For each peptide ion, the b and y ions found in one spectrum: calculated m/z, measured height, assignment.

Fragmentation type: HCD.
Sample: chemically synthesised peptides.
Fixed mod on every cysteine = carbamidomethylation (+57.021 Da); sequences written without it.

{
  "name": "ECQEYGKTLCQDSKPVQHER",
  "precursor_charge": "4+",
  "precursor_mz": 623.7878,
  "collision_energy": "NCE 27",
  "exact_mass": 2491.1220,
  "peak_mz": [175.119,290.081,327.514,383.204,441.220,447.251,461.886,490.767,533.263,547.182,548.281,569.279,575.962,594.969,612.310,649.323,692.325,692.337,730.330,735.024,748.867,765.400,788.367,799.391,891.949,973.481],
  "abundance": [33,130,30,116,33,30,112,193,41,34,149,24,46,802,280,905,999,999,59,474,73,238,63,192,36,33],
  "annotation": ["y1","b2","y8+++","y6++","y3","y7++","y11+++","y8++","y13+++","b4","y9++","y4","y14+++","y15+++","y10++","y16+++","y11++","y17+++","b18+++","y18+++","y12++","y6","y19+++","y13++","y15++","y16++"]
}

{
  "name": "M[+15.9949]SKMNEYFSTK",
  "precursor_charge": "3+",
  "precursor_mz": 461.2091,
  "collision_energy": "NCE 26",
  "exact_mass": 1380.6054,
  "peak_mz": [147.113,235.075,241.634,248.160,304.630,323.166,335.193,363.170,369.151,450.683,482.261,494.210,510.229,524.217,574.276,608.253,617.792,645.324,737.296,774.367,888.410,900.359,1019.450],
  "abundance": [116,19,85,112,23,77,453,15,80,26,999,26,7,9,58,69,228,508,245,98,78,41,74],
  "annotation": ["y1","b2","y4++","y2","b5++","y5++","y3","b3","b6++","b7++","y4","b4","y8++","b8++","y9++","b5","y10++","y5","b6","y6","y7","b7","y8"]
}

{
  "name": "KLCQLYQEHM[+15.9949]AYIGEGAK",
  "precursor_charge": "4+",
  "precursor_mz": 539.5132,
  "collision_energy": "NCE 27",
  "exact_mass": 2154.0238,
  "peak_mz": [147.113,265.641,275.171,461.235,527.911,530.276,546.761,574.320,611.282,643.360,674.313,675.311,676.317,709.831,756.843,791.363,806.423,808.420,955.455],
  "abundance": [289,76,191,999,93,828,164,358,156,458,234,240,148,943,495,515,84,117,83],
  "annotation": ["y1","b4++","y3","y5","b12+++","b4","y10++","y6","y11++","b5","b10++","y12++","y17+++","b11++","y13++","b12++","b6","y8","y9"]
}

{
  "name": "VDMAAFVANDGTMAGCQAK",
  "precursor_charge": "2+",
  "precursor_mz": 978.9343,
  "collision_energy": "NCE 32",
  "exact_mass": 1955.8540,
  "peak_mz": [147.113,215.103,218.150,346.143,417.180,488.217,635.286,734.354,805.391,1038.434,1152.477,1223.514,1322.583,1451.629,1469.651,1540.688,1611.725],
  "abundance": [54,118,109,203,118,203,695,61,29,269,427,999,470,24,360,142,32],
  "annotation": ["y1","b2","y2","b3","b4","b5","b6","b7","b8","y10","y11","y12","y13","b15","y14","y15","y16"]
}

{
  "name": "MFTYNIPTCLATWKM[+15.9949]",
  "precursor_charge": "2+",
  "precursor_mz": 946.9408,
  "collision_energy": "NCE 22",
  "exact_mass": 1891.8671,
  "peak_mz": [294.148,380.164,480.228,581.275,652.312,657.270,757.363,770.354,807.886,925.427,1123.527,1236.612,1312.606,1350.654],
  "abundance": [132,62,27,123,36,81,21,370,96,26,999,74,24,74],
  "annotation": ["y2","b3","y3","y4","y5","b5","y12++","b6","y13++","y7","y9","y10","b11","y11"]
}

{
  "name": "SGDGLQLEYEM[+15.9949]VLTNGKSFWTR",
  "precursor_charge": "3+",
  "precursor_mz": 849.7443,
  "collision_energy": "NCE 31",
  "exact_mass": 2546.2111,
  "peak_mz": [145.061,175.119,260.088,276.167,317.109,430.193,462.246,548.780,558.252,605.322,609.314,654.857,671.336,696.346,728.374,792.896,800.378,824.441,874.427,881.463,938.949,995.491,995.506,1059.520,1096.553,1209.637,1308.706],
  "abundance": [500,461,309,161,907,619,207,153,378,190,269,122,160,735,204,164,205,133,580,232,344,999,999,330,835,540,333],
  "annotation": ["b2","y1","b3","y2","b4","b5","y3","y9++","b6","y10++","y4","y11++","b7","y5","y12++","y13++","b8","y6","y14++","y7","y15++","y16++","y8","y17++","y9","y10","y11"]
}

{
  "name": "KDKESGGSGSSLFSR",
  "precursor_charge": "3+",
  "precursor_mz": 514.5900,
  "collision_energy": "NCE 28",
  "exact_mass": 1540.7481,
  "peak_mz": [175.119,205.113,244.129,251.137,261.655,262.151,294.653,305.171,323.164,348.687,351.674,372.224,395.190,409.219,420.714,423.701,467.217,501.267,510.733,521.252,522.303,567.275,588.299,609.336,640.810,645.320,649.820,684.326,696.367,702.342,707.334,753.389,789.374,840.421,846.395,897.442,933.427,954.464,1020.459,1041.496,1170.539],
  "abundance": [67,22,54,9,72,194,20,36,42,51,45,27,106,999,35,84,196,42,110,17,510,85,34,633,47,81,66,17,256,101,277,324,75,59,74,51,53,23,40,12,11],
  "annotation": ["y1","y3++","b2","b4++","y4++","y2","b5++","y5++","b6++","y6++","b7++","b3","b8++","y3","y8++","b9++","b10++","b4","b11++","y11++","y4","b12++","b5","y5","b13++","b6","y13++","b14++","y6","b7","y14++","y7","b8","y8","b9","y9","b10","y10","b11","y11","y12"]
}

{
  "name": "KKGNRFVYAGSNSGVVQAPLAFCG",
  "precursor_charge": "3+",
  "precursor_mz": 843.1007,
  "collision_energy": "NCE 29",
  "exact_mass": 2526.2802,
  "peak_mz": [129.102,236.070,383.138,454.175,532.804,661.852,664.312,733.879,735.349,783.413,832.947,896.976,932.495,1037.563,1073.082,1146.616],
  "abundance": [213,999,239,45,49,41,156,74,50,339,251,353,771,203,403,246],
  "annotation": ["b2++","y2","y3","y4","b9++","b12++","y6","b14++","y7","b15++","b16++","b17++","b18++","b20++","b21++","b22++"]
}

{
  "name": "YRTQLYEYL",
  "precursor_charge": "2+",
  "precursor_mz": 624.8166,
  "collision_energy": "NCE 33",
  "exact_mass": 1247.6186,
  "peak_mz": [132.102,295.165,320.172,331.685,413.216,421.219,477.738,549.278,662.362,825.425,954.468,1117.531],
  "abundance": [180,323,36,19,15,19,9,122,317,287,999,117],
  "annotation": ["y1","y2","b2","b5++","b6++","b3","b7++","b4","b5","b6","b7","b8"]
}

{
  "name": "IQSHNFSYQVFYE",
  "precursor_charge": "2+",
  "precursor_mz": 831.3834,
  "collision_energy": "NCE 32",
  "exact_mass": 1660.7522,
  "peak_mz": [148.060,242.150,311.124,458.192,489.227,553.257,580.284,727.352,814.384,977.448,1105.506,1204.575,1351.643],
  "abundance": [89,53,999,115,150,460,265,330,340,390,975,527,105],
  "annotation": ["y1","b2","y2","y3","b8++","b9++","b5","b6","b7","b8","b9","b10","b11"]
}